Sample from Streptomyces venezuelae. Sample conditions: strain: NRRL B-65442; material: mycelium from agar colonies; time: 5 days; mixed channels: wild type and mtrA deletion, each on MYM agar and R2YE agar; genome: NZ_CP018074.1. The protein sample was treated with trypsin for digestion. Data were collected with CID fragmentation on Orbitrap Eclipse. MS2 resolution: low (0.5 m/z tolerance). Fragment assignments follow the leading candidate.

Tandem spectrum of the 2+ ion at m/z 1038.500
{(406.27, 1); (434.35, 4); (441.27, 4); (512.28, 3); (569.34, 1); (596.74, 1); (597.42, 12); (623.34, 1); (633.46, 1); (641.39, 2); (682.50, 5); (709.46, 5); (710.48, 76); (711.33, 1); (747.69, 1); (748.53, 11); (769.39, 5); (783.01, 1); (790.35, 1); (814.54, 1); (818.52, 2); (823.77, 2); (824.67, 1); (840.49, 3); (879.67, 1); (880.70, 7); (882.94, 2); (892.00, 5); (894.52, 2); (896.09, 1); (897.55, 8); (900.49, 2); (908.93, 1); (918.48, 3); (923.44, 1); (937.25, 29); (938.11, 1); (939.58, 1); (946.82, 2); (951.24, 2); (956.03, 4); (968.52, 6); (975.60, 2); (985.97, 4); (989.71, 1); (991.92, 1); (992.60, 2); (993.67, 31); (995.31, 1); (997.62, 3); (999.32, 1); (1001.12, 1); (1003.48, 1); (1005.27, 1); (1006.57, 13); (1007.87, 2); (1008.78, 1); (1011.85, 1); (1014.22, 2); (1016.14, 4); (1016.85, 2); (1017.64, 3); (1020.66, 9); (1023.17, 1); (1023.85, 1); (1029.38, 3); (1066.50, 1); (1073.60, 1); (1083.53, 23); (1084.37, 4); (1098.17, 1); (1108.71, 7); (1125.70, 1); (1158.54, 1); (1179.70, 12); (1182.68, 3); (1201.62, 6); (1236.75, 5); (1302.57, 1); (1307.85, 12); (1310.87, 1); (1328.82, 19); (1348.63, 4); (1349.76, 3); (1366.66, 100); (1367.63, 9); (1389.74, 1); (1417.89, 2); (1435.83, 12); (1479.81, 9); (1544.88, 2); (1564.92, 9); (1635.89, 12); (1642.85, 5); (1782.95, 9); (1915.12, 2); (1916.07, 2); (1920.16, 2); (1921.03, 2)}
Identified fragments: 441.27 y3+ +M(+15.99)QF; 512.28 y4+ +A; 641.39 y5+ +E; 769.39 y6+ +Q; 840.49 y7+ +A; 897.55 y8+ +G; 968.52 y9+ +A; 1083.53 y10+ +D; 1182.68 y11+ +V; 1366.66 y13+ +PS; 1479.81 y14+ +I; 1642.85 y15+ +Y; 434.35 b1+ +(+304.21)-E; 597.42 b2+ +Y; 710.48 b3+ +I; 993.67 b6+ +PSV; 1108.71 b7+ +D; 1179.70 b8+ +A; 1236.75 b9+ +G; 1307.85 b10+ +A; 1435.83 b11+ +Q; 1564.92 b12+ +E; 1635.89 b13+ +A; 1782.95 b14+ +M(+15.99); 1348.63 y13-H2O+; 975.60 b6-H2O+; 682.50 a3+; 711.33 b3+ 13C; 1084.37 y10+ 13C; 1367.63 y13+ 13C
Candidates, best first:
  (+304.21)-EYIPSVDAGAQEAM(+15.99)QF [confident]
Chemical formula: C85[13C]7H139N19[15N]2O31S | Share of listed intensity explained: 66% | Backbone bonds with an ion: 13 of 15 | Observed mass: 2074.985 Da | Residues whose order the peaks leave open: P4-S5, Q15-F16